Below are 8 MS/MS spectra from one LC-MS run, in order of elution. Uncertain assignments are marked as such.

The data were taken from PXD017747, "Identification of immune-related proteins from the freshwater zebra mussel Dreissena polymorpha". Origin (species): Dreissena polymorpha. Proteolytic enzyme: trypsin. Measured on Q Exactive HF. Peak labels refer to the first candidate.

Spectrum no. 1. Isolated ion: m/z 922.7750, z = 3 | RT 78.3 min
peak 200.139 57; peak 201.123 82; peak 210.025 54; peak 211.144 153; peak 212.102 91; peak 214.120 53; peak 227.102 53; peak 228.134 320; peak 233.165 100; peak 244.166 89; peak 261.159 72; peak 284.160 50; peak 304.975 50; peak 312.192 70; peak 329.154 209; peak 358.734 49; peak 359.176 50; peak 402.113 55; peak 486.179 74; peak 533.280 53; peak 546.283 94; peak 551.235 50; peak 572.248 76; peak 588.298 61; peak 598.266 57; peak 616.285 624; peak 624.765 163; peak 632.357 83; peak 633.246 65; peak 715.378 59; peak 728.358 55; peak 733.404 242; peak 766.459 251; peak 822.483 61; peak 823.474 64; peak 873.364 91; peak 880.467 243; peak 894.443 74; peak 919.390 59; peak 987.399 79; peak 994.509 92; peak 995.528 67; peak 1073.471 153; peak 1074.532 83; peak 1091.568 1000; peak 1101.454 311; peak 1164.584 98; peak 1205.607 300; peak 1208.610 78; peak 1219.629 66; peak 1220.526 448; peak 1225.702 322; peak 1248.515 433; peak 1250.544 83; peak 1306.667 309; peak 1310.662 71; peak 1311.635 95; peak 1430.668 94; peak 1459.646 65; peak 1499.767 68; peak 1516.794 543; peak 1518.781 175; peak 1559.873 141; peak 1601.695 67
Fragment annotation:
y4: 533.280
y5 +V: 632.357
y6 +T: 733.404
y7 +F: 880.467
y8 +N: 994.509
y9 +P: 1091.568
y9(2+): 546.283
y10 +N: 1205.607
y11 +T: 1306.667
y13 +PI: 1516.794
b3 +RGD: 329.154
b5 +WT: 616.285
b7 +PC(+57.02): 873.364
b8 +N: 987.399
b9 +N: 1101.454
b9(2+): 551.235
b10 +F: 1248.515
b10(2+): 624.765
y6-H2O: 715.378
y9-NH3: 1074.532
y13-NH3: 1499.767
b5-H2O: 598.266
a10: 1220.526
internal-NL-CO: 200.139
internal-TV: 201.123
internal-PI: 211.144
internal-NP: 212.102
internal-NL: 228.134
internal-PIT: 312.192
internal-MNL: 359.176
internal-PC(+57.02)NN: 486.179
internal-PC(+57.02)NNF: 633.246
Proposed peptide: RGDWTPC(+57.02)NNFPITNPNFTVMNLR via the M+2 peak
Estimated confidence: 0.99
Bond coverage: 14 of 22
Protein: non-specific serine/threonine protein kinase (DPMN_000993, A0A9D4MKL8)
Location: 1544-1566

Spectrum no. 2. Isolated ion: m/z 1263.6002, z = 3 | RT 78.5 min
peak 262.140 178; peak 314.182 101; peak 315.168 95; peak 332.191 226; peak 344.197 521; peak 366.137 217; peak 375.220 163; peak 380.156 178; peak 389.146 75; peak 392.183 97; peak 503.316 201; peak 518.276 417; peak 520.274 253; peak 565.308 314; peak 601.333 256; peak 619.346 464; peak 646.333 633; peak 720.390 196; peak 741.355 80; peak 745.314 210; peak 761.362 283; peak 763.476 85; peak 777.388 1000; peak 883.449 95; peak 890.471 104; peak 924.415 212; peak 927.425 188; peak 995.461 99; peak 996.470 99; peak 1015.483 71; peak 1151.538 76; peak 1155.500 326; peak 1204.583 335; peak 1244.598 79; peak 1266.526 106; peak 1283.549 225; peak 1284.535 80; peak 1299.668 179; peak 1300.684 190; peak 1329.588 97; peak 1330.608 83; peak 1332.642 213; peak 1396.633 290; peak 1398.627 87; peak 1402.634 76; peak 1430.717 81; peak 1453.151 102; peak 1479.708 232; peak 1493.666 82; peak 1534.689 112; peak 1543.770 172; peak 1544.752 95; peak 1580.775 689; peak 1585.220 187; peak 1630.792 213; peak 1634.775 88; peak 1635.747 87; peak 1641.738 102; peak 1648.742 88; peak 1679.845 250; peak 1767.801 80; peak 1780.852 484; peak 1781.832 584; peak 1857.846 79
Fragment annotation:
y3 +QGK: 332.191
y4 +W: 518.276
y6 +GA: 646.333
y7 +D: 761.362
y8 +Y: 924.415
y9 +A: 995.461
y10 +C(+57.02): 1155.500
y11 +Q: 1283.549
y12 +L: 1396.633
y25(2+): 1453.151
y26(2+) +Y: 1534.689
y27(2+) +T: 1585.220
b3 +YLD: 392.183
b4 +K: 520.274
b5 +V: 619.346
b6 +T: 720.390
b7 +Y: 883.449
b11: 1402.634
b28(2+): 1635.747
y3-H2O: 314.182
y3-NH3: 315.168
y11-NH3: 1266.526
b5-H2O: 601.333
b8-H2O: 996.470
b21-NH3(2+): 1244.598
Proposed peptide: YLDKVTYMC(+57.02)LDAYELKGN(+0.98)NVLQC(+57.02)AYDGAWQGK via the M+1 peak
Estimated confidence: 0.45
Other contenders: YLDKVTYMC(+57.02)LDAYELKGNN(+0.98)VLQC(+57.02)AYDGAWQGK via the M+1 peak (prob. 0.40)
Protein: Sushi, von Willebrand factor type A, EGF and pentraxin domain-containing protein 1 (DPMN_082738, A0A9D3Y9T2)
Location: 3161-3192

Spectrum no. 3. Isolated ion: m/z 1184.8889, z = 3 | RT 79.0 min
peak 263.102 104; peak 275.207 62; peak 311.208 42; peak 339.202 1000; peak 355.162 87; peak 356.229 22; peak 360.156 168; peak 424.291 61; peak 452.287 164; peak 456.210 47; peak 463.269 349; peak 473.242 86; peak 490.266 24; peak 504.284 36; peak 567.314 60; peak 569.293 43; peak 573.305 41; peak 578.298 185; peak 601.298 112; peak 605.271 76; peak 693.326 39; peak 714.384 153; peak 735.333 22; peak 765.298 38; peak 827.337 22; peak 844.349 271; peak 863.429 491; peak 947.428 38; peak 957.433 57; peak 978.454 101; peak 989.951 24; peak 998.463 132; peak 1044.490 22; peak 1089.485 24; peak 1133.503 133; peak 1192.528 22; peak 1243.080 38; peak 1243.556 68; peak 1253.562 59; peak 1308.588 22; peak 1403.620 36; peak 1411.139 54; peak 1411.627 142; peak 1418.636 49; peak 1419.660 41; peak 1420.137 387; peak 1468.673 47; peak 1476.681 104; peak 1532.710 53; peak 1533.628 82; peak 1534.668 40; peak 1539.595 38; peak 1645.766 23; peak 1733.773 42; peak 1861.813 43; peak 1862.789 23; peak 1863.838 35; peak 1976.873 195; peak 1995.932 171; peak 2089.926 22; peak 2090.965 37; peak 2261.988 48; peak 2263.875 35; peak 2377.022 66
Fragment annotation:
y2 +KK: 275.207
y4 +GM: 463.269
y5 +D: 578.298
y6 +D: 693.326
y8 +GL: 863.429
y9 +N(+0.98): 978.454
y11 +FQ: 1253.562
y17: 1995.932
y17(2+): 998.463
y20(2+) +LC(+57.02)D: 1192.528
y21(2+) +T: 1243.080
y24(2+) +PQE: 1420.137
y25(2+) +L: 1476.681
y28(2+) +PLQ: 1645.766
b2 +DF: 263.102
b3 +P: 360.156
b4 +L: 473.242
b5 +Q: 601.298
b6 +L: 714.384
y10-NH3: 1089.485
y17-NH3(2+): 989.951
y24-H2O(2+): 1411.139
y24-NH3(2+): 1411.627
a5: 573.305
internal-PLQ: 339.202
internal-PQE: 355.162
internal-PLQL: 452.287
internal-PQET: 456.210
internal-PQETL: 569.293
Proposed peptide: DFPLQLPQETLC(+57.02)DPTC(+57.02)REVFQN(+0.98)GLDDGMKK
Estimated confidence: 0.99
Bond coverage: 15 of 29
Protein: Uncharacterized protein (DPMN_026951, A0A9D4LUD5)
Location: 61-90

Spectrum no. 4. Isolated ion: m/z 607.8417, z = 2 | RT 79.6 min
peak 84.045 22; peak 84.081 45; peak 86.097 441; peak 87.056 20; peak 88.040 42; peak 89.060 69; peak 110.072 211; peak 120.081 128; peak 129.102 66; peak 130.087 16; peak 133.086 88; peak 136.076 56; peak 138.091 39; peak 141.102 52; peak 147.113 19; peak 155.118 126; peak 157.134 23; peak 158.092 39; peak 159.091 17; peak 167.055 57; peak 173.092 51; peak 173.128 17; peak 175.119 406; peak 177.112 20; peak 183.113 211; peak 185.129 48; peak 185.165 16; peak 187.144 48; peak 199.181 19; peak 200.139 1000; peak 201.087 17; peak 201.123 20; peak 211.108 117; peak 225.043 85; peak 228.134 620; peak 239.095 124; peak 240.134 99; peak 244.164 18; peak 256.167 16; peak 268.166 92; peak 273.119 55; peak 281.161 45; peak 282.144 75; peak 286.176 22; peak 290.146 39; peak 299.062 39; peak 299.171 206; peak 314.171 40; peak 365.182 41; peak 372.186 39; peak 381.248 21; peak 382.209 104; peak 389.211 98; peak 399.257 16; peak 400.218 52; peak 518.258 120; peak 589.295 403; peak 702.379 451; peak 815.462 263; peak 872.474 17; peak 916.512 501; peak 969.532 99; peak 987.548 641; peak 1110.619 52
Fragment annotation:
y1 +R: 175.119
y2 +D: 290.146
y3 +V: 389.211
y4 +E: 518.258
y5 +A: 589.295
y6 +L: 702.379
y7 +L: 815.462
y8 +T: 916.512
y9 +A: 987.548
b2 +NL: 228.134
b3 +A: 299.171
b4 +T: 400.218
y1-NH3: 158.092
y2-NH3: 273.119
y3-NH3: 372.186
y9-H2O: 969.532
b2-NH3: 211.108
b3-H2O: 281.161
b3-NH3: 282.144
b4-H2O: 382.209
a1: 87.056
a2: 200.139
internal-LA-CO: 157.134
internal-AT: 173.092
internal-LA: 185.129
internal-AE: 201.087
internal-LAT-H2O: 268.166
internal-LAT: 286.176
internal-LAE: 314.171
imm E-H2O: 84.045
imm L/I: 86.097
imm D: 88.040
Proposed peptide: NLATLLAEVDR
Estimated confidence: 0.75

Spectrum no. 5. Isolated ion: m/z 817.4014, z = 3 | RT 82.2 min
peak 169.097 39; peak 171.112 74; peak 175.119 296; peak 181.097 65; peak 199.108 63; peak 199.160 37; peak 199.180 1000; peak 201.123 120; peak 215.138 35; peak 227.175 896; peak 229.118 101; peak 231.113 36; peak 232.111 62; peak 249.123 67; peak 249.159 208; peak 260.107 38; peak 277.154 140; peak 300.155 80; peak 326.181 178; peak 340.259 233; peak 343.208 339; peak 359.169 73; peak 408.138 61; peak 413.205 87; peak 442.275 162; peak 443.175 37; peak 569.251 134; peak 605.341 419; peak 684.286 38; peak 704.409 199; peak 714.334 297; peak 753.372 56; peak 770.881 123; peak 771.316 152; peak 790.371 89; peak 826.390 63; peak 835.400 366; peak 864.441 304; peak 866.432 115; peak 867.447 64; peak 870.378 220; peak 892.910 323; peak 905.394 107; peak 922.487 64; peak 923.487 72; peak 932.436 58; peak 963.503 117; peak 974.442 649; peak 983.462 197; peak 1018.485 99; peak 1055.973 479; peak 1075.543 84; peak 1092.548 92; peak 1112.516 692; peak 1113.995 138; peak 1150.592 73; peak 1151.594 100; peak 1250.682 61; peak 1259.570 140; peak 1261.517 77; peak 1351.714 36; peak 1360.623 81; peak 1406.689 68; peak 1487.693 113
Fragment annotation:
y1 +R: 175.119
y3 +PA: 343.208
y4 +V: 442.275
y5 +Y: 605.341
y6 +V: 704.409
y7 +C(+57.02): 864.441
y8 +V: 963.503
y9 +E: 1092.548
y12(2+) +PSE(+21.98): 714.334
y13(2+) +I: 770.881
y14(2+) +E: 835.400
y15(2+) +D: 892.910
y16(2+) +Y: 974.442
y17(2+) +Y: 1055.973
y18(2+) +L: 1112.516
b2 +LI: 227.175
b3 +L: 340.259
b12: 1487.693
y3-NH3: 326.181
y14-H2O(2+): 826.390
a2: 199.180
internal-PA: 169.097
internal-EV-CO: 201.123
internal-EV: 229.118
internal-VC(+57.02)-CO: 232.111
internal-LY-CO: 249.159
internal-VC(+57.02): 260.107
internal-LY: 277.154
internal-YDE: 408.138
Proposed peptide: LILYYDEIPSEEVC(+57.02)VYVPAR, carrying a sodium ion in place of a proton (+21.982 Da) at an undetermined site
Estimated confidence: 0.90
Protein: Alpha-macroglobulin receptor-binding domain-containing protein (DPMN_108714, A0A9D4K9B6)
Location: 251-270

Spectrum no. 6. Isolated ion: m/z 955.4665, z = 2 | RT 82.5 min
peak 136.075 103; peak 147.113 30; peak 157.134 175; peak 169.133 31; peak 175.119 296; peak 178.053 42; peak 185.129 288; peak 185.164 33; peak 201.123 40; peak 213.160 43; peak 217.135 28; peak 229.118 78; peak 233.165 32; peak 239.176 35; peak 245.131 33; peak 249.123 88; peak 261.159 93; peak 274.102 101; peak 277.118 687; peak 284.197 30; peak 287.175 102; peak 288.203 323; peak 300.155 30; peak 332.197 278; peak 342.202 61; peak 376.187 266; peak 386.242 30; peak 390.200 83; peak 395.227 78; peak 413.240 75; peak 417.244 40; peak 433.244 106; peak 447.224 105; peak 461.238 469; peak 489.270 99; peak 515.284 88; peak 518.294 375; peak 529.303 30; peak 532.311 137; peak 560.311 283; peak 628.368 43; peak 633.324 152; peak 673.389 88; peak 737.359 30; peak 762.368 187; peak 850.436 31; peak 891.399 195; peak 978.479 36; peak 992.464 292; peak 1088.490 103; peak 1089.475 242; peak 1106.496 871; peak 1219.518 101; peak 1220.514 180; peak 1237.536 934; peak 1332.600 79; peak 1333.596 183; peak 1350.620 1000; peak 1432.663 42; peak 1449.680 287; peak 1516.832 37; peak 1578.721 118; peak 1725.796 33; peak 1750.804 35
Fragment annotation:
y1 +R: 175.119
y2 +I: 288.203
y4 +SE(+14.02): 518.294
y5 +D: 633.324
y6 +E: 762.368
y7 +E: 891.399
y8 +T: 992.464
y9 +N: 1106.496
y10 +M: 1237.536
y11 +L: 1350.620
y12 +V: 1449.680
y13 +E: 1578.721
y14 +F: 1725.796
b2 +AL: 185.129
b3 +F: 332.197
b4 +E: 461.238
b5 +V: 560.311
b6 +L: 673.389
y9-H2O: 1088.490
y9-NH3: 1089.475
y10-H2O: 1219.518
y10-NH3: 1220.514
y11-H2O: 1332.600
y11-NH3: 1333.596
y12-NH3: 1432.663
a2: 157.134
a4: 433.244
a5: 532.311
internal-VL-CO: 185.164
internal-EV-CO: 201.123
internal-VL: 213.160
internal-LM-CO: 217.135
internal-EV: 229.118
internal-LF-CO: 233.165
internal-LM: 245.131
internal-FE-CO: 249.123
internal-LF: 261.159
internal-FE: 277.118
internal-EVL: 342.202
internal-FEV: 376.187
internal-LFE: 390.200
internal-LFEV: 489.270
Proposed peptide: ALFEVLMNTEEDSE(+14.02)IR
Estimated confidence: 0.60
Other contenders: ALFEVLMNTEED(+14.02)SEIR (prob. 0.10)
Positional isomers that this scan does not fully resolve.

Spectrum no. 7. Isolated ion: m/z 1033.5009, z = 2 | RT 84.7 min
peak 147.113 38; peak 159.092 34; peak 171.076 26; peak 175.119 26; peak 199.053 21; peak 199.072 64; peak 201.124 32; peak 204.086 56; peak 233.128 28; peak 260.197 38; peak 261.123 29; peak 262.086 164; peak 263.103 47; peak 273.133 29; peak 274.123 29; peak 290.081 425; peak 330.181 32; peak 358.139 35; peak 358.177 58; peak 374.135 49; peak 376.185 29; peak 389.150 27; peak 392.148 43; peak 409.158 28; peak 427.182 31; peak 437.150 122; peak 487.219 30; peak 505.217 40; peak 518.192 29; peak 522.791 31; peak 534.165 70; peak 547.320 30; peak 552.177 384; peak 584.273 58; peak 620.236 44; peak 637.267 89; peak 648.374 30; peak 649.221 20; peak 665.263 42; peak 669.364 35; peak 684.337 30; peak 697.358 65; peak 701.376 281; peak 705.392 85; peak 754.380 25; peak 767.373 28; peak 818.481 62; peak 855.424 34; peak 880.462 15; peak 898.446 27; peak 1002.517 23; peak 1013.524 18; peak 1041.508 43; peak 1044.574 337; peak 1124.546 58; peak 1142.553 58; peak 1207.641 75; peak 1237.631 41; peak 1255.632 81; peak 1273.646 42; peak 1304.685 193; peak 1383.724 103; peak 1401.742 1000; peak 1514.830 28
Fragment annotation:
y1 +K: 147.113
y2 +I: 260.197
y4 +WT: 547.320
y5 +T: 648.374
y6 +G: 705.392
y7 +I: 818.481
y9 +PE: 1044.574
y9(2+): 522.791
y11 +P(+15.99)F: 1304.685
y12 +P: 1401.742
y12(2+): 701.376
y13 +L: 1514.830
b4: 552.177
b5 +L: 665.263
y12-H2O: 1383.724
b4-H2O: 534.165
a5: 637.267
internal-P(+15.99)F-CO: 233.128
internal-P(+15.99)F: 261.123
internal-DF: 263.103
internal-PP(+15.99)F: 358.177
internal-DFE-H2O: 374.135
internal-DFE: 392.148
internal-P(+15.99)FPE: 487.219
internal-PP(+15.99)FPE: 584.273
internal-PEIGTW: 684.337
internal-PP(+15.99)FPEI: 697.358
imm W: 159.092
Proposed peptide: C(+57.02)DFELPP(+15.99)FPEIGTWTIK
Estimated confidence: 0.50

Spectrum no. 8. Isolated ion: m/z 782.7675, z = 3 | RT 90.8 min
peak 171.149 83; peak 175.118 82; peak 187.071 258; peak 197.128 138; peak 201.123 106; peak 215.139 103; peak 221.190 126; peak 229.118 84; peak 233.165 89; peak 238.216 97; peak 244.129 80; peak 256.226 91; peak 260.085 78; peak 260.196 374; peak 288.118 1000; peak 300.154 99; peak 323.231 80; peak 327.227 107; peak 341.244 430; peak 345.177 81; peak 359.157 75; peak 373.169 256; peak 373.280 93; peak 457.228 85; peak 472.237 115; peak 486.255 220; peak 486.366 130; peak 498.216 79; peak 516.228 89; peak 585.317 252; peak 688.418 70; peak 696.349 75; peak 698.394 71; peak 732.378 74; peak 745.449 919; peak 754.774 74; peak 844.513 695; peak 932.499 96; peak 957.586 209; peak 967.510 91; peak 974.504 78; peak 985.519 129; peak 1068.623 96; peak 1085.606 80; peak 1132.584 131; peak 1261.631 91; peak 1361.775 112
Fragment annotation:
y2 +LK: 260.196
y3 +I: 373.280
y4 +L: 486.366
y6 +SD: 688.418
y7 +G: 745.449
y8 +V: 844.513
y9 +L: 957.586
y12 +FEQ: 1361.775
b3 +TGE: 288.118
b5 +ID: 516.228
b9: 985.519
b10 +F: 1132.584
b11 +E: 1261.631
y10-NH3: 1068.623
y19-H2O(2+): 1085.606
b5-H2O: 498.216
b9-H2O: 967.510
internal-GE: 187.071
internal-ID-CO: 201.123
internal-ID: 229.118
internal-DK: 244.129
internal-GSD: 260.085
internal-GEI: 300.154
internal-VGSD: 359.157
internal-GSDL: 373.169
internal-IDLD: 457.228
internal-DLDK: 472.237
Proposed peptide: TGEIDLDKLFEQLVGSDLILK
Estimated confidence: 0.99
Bond coverage: 12 of 20
Protein: Platelet-derived growth factor (PDGF) family profile domain-containing protein (DPMN_116218, A0A9D4QTC7)
Location: 242-262